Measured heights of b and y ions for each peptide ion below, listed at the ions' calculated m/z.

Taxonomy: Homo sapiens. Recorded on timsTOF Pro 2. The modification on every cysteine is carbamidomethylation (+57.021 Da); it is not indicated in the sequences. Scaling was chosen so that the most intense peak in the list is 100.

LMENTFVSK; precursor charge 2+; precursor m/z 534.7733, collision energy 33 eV
333.213/100 [y3]
824.415/78 [y7]
955.455/68 [y8]
480.282/66 [y4]
695.372/45 [y6]
736.333/35 [b6]
581.329/31 [y5]

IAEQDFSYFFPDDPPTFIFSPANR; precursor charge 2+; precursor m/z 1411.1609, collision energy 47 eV
442.230/100 [b4]
1248.557/93 [b10]
1246.658/64 [y11]
544.284/50 [y5]
704.325/48 [b6]
951.505/48 [y8]
691.352/25 [y6]
791.357/23 [b7]

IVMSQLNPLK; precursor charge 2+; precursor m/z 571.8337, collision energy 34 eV
930.508/100 [y8]
357.250/96 [y3]
471.293/66 [y4]
584.377/50 [y5]
712.435/48 [y6]
559.291/42 [b5]
799.467/29 [y7]
260.197/27 [y2]
1029.576/18 [y9]
996.555/9 [b9]

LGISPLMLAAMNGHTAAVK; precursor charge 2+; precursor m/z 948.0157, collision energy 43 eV
371.229/100 [b4]
928.467/88 [y9]
999.504/67 [y10]
468.282/62 [b5]
1070.541/54 [y11]
797.426/44 [y8]
317.218/43 [y3]
712.406/40 [b7]
1183.625/32 [y12]
967.565/29 [b10]
683.383/24 [y7]
825.490/24 [b8]
896.527/24 [b9]

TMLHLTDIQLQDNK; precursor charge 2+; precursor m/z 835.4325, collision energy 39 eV
596.323/100 [b5]
858.468/66 [y7]
504.241/65 [y4]
1409.709/65 [b12]
1074.543/60 [y9]
1294.682/57 [b11]
483.238/56 [b4]
617.325/55 [y5]
1053.540/48 [b9]
1187.627/48 [y10]
745.384/39 [y6]
1324.686/35 [y11]
925.481/24 [b8]
973.495/22 [y8]
1166.624/21 [b10]
1523.752/21 [b13]
812.397/19 [b7]
697.370/11 [b6]

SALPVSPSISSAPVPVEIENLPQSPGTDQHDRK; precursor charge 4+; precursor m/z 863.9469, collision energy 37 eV
798.385/100 [y6]
1178.598/88 [y21(2+)]
1080.538/70 [y19(2+)]
1140.539/57 [y10]
982.477/52 [y17(2+)]
683.329/50 [y12(2+)]
555.314/49 [b6]
1449.733/47 [y27(2+)]
1257.633/39 [y23(2+)]
899.433/30 [y7]
739.398/28 [b8]
1365.651/23 [y12]
1026.547/23 [b11]
917.956/14 [y16(2+)]

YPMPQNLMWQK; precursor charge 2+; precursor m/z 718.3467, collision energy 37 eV
261.123/100 [b2]
461.251/73 [y3]
705.375/70 [y5]
592.291/64 [y4]
1175.570/60 [y9]
392.164/59 [b3]
1044.530/57 [y8]
1289.581/54 [b10]
947.477/52 [y7]
731.318/50 [b6]
844.402/48 [b7]
819.418/33 [y6]
1272.623/31 [y10]
975.443/19 [b8]

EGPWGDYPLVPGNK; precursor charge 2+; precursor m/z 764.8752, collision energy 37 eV
415.230/100 [y4]
887.499/36 [y8]
1002.525/31 [y9]
724.435/27 [y7]
642.252/26 [b6]
805.315/23 [b7]
1059.547/20 [y10]
1114.520/20 [b10]
318.177/17 [y3]
514.298/17 [y5]
527.225/16 [b5]
1342.679/8 [y12]
1015.452/4 [b9]

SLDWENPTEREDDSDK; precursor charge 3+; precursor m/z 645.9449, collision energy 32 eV
868.356/100 [y14(2+)]
596.260/84 [y10(2+)]
717.803/54 [y12(2+)]
653.281/53 [y11(2+)]
316.150/46 [b3]
547.733/46 [y9(2+)]
631.272/46 [b5]
1305.555/41 [y11]
810.842/41 [y13(2+)]
464.199/38 [y4]
1191.512/33 [y10]
201.123/32 [b2]
579.226/31 [y5]
864.369/24 [y7]
349.172/22 [y3]
1094.460/15 [y9]

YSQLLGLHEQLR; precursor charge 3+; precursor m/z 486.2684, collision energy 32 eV
965.553/100 [y8]
682.363/77 [y5]
426.738/52 [y7(2+)]
545.304/52 [y4]
416.262/51 [y3]
852.469/51 [y7]
795.447/31 [y6]
1078.637/31 [y9]

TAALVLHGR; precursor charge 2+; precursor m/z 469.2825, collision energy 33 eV
581.352/100 [y5]
482.283/97 [y4]
694.436/89 [y6]
232.140/49 [y2]
836.510/49 [y8]
765.473/42 [y7]
369.199/40 [y3]

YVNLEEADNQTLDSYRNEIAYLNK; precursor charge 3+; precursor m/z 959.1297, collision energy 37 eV
1064.519/100 [y18(2+)]
1129.040/83 [y19(2+)]
1170.043/79 [b20(2+)]
1250.104/65 [y21(2+)]
914.465/63 [y15(2+)]
1308.117/63 [b22(2+)]
608.340/62 [y5]
850.436/62 [y14(2+)]
619.309/60 [b5]
1307.125/60 [y22(2+)]
377.182/56 [b3]
748.351/54 [b6]
263.139/34 [b2]
1029.000/29 [y17(2+)]
490.266/28 [b4]
1193.562/23 [y20(2+)]

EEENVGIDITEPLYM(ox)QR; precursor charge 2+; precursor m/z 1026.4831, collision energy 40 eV
658.268/100 [b6]
450.213/75 [y3]
1229.553/75 [b11]
999.463/67 [b9]
601.246/66 [b5]
502.178/61 [b4]
1281.614/52 [y10]
823.413/48 [y6]
1053.503/46 [y8]
613.276/43 [y4]
886.379/38 [b8]
771.352/34 [b7]
1451.720/33 [y12]

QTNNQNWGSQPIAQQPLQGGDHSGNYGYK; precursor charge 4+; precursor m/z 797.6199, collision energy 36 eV
367.198/100 [y3]
746.844/97 [y14(2+)]
586.258/94 [b5]
910.422/94 [y17(2+)]
700.301/89 [b6]
943.402/84 [b8]
810.874/83 [y15(2+)]
788.357/75 [y7]
1015.490/70 [y19(2+)]
886.380/19 [b7]
1158.492/14 [b10]